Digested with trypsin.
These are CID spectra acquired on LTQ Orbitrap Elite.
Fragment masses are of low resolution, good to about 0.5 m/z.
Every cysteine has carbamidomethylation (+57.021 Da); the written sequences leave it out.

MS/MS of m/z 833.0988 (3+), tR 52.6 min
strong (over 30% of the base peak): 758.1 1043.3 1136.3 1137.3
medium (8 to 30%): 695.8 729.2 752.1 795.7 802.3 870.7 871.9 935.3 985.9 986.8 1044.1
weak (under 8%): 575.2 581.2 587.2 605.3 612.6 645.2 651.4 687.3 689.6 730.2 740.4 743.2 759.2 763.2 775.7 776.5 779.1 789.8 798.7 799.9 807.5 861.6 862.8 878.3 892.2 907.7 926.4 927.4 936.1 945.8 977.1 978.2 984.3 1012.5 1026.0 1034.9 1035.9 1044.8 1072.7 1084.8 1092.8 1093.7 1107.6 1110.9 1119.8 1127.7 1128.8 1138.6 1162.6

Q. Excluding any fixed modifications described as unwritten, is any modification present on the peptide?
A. No modification to report.

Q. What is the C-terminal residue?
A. The residue is arginine (R).

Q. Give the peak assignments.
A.
| m/z | ion |
|---|---|
| 1012.5 | y9 |
| 802.3 | y14++ |
| 870.7 | y15++ +H |
| 935.3 | y16++ +E |
| 985.9 | y17++ +T |
| 1043.3 | y18++ +D |
| 695.8 | y18+++ |
| 1136.3 | y20++ +SV |
| 795.7 | y21+++ +I |
| 740.4 | b7-H2O |
| 758.1 | y20+++ or y13++ |

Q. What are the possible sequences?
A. LISVDTEHSNIYLQNGPDRIGR - very high

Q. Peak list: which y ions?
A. y9, y14, y15, y16, y17, y18, y20 and y21.

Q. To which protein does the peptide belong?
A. Ceruloplasmin (CP, P00450), residues 44 to 65.